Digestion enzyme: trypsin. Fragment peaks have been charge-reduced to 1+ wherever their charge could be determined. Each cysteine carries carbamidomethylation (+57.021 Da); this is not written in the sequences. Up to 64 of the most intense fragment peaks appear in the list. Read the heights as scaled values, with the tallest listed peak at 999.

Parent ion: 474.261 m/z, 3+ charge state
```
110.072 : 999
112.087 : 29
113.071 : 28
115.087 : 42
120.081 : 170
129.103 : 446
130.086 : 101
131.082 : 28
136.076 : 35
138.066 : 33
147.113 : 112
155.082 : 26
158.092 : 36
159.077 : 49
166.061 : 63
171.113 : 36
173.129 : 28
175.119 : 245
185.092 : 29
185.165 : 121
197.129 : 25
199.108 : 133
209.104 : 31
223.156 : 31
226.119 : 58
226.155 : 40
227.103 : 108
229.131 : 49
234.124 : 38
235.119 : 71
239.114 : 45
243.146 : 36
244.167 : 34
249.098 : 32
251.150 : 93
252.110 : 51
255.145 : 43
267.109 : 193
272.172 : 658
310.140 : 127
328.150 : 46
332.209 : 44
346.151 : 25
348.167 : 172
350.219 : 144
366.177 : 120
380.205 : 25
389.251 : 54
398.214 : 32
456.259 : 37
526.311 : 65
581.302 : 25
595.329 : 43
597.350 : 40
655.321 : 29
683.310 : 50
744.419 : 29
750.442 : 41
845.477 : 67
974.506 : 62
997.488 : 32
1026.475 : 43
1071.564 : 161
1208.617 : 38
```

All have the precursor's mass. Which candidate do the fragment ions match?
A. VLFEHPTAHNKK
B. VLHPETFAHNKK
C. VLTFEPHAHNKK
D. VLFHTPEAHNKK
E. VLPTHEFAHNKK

Which one? B, VLHPETFAHNKK. Matched b and y ions by option: 5 for A, 9 for B, 5 for C, 5 for D and 6 for E.

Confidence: 0.99
Matched peaks: 110.07: imm. H, 129.10: y(1)-H2O, 120.08: imm. F, 1071.56: y(9), 350.22: b(3), 310.14: internal-PET-H2O, 185.17: a(2), 147.11: y(1), 130.09: y(1)-NH3, 526.31: y(4), 974.51: y(8), 389.25: y(3), 328.15: internal-PET, 332.21: b(3)-H2O, 255.15: y(4)-NH3 2+, 597.35: y(5), 1208.62: y(10), 744.42: y(6), 380.21: internal-HNK